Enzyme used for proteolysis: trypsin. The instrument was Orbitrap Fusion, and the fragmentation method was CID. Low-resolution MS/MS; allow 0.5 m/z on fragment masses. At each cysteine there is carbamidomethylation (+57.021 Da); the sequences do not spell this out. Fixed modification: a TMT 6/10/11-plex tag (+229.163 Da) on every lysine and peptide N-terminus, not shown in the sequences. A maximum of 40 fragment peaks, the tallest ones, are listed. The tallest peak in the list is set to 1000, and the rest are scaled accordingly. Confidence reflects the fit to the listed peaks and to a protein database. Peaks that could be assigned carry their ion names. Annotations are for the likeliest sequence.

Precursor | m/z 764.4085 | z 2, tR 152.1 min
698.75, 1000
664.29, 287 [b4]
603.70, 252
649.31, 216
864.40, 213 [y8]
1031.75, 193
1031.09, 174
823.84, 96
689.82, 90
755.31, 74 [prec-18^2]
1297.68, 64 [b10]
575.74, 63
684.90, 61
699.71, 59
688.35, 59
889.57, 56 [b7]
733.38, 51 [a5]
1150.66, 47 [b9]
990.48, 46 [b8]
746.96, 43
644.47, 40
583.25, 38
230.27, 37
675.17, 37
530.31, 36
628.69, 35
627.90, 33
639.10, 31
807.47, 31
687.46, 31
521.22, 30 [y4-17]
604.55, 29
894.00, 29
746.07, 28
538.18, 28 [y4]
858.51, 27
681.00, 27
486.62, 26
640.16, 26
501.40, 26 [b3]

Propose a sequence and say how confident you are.
ALSYPGATCFVL
Certainty: 99%

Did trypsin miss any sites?
No.

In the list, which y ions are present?
y4 and y8.

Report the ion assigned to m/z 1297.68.
m/z 1297.68 = b10; the first 10 residues (ALSYPGATCF), charge 1+.